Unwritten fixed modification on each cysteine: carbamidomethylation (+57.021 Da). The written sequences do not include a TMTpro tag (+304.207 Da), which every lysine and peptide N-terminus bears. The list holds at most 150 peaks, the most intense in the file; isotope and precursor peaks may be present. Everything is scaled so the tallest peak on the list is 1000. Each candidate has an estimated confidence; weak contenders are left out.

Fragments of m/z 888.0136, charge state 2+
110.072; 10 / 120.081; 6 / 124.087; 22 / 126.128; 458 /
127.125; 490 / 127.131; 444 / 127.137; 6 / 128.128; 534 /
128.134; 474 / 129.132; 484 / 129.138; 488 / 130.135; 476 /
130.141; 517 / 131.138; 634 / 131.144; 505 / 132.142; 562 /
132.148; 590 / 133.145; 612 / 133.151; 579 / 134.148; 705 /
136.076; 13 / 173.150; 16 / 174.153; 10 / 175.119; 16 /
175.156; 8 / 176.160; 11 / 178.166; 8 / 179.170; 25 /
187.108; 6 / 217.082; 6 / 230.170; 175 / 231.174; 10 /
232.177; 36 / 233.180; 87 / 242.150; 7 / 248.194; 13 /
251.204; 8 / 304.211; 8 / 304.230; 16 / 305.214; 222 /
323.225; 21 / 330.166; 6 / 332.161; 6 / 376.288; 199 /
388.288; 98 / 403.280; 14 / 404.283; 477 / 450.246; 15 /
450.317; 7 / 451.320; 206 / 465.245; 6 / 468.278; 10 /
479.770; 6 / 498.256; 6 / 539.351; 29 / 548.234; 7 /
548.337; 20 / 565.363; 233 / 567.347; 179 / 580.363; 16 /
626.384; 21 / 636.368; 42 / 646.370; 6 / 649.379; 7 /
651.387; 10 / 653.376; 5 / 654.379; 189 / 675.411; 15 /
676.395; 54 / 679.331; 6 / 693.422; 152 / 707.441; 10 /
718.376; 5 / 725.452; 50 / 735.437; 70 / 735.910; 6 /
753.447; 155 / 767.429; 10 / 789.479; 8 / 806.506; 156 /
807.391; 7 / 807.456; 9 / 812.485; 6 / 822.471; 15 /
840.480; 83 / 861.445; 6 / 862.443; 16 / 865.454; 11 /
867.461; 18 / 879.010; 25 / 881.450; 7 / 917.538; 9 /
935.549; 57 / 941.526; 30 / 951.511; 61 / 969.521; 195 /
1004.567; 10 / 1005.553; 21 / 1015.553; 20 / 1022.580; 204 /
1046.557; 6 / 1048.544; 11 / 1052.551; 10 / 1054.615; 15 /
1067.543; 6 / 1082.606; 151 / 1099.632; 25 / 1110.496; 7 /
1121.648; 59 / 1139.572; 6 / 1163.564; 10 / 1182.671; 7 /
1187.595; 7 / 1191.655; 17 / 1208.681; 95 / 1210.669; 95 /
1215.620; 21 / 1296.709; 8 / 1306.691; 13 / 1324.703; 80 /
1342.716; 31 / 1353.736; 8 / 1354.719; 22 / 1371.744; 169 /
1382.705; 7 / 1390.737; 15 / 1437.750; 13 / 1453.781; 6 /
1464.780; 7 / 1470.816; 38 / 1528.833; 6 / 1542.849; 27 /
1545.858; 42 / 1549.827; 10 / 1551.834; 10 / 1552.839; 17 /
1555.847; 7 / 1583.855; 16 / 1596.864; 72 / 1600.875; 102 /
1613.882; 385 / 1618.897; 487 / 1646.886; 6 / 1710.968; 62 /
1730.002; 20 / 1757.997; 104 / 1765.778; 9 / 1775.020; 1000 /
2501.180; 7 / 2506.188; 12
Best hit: VYSVSELQNK
Reliability: 99%
Modifications: only the fixed ones; Molecular formula: C67[13C]14H133N15[15N]4O24; Theoretical neutral mass: 1774.0122 Da; Mass error: +0.3 ppm; From protein: Trafficking protein particle complex subunit 5 (TRAPPC5, A0A9F2RCV5); Protein positions: 44-53
Peak assignments:
- tag reporter, 126.128
- tag reporter, 127.125
- tag reporter, 127.131
- tag reporter, 127.137
- tag reporter, 128.128
- tag reporter, 128.134
- tag reporter, 129.132
- tag reporter, 129.138
- tag reporter, 130.135
- tag reporter, 130.141
- tag reporter, 131.138
- tag reporter, 131.144
- tag reporter, 132.142
- tag reporter, 132.148
- tag reporter, 133.145
- tag reporter, 133.151
- tag reporter, 134.148
- imm(Y), 136.076
- internal SV, 187.108
- internal SE, 217.082
- internal LQ, 242.150
- tag ion, 305.214
- internal SEL, 330.166
- a1, 376.288
- b1, 404.283
- y1, 451.320
- y5(2+), 468.278
- a2, 539.351
- y2-17, 548.337
- y2, 565.363
- b2, 567.347
- a3, 626.384
- b3-18, 636.368
- b3, 654.379
- y3-18, 675.411
- y3-17, 676.395
- y3, 693.422
- a4, 725.452
- b4-18, 735.437
- b4, 753.447
- y4-17, 789.479
- y4, 806.506
- a5, 812.485
- b5-18, 822.471
- b5, 840.480
- precursor-18(2+), 879.010
- y5-18, 917.538
- y5, 935.549
- a6, 941.526
- b6-18, 951.511
- b6, 969.521
- y6-18, 1004.567
- y6-17, 1005.553
- y6, 1022.580
- a7, 1054.615
- b7, 1082.606
- y7, 1121.648
- a8, 1182.671
- y8-17, 1191.655
- y8, 1208.681
- b8, 1210.669
- a9, 1296.709
- b9-18, 1306.691
- b9, 1324.703
- y9-18, 1353.736
- y9-17, 1354.719
- y9, 1371.744
- precursor, 1775.020

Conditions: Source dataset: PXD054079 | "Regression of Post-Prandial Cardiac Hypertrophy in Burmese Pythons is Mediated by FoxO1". Taxonomy: Python bivittatus. Recorded for this sample: material: heart ventricle tissue; mixed: pooled feeding timepoints (TMT multiplex). Proteins were subjected to digestion with trypsin. Instrument = Q Exactive HF-X. Charge deconvolution was applied to those fragments whose charge was readable.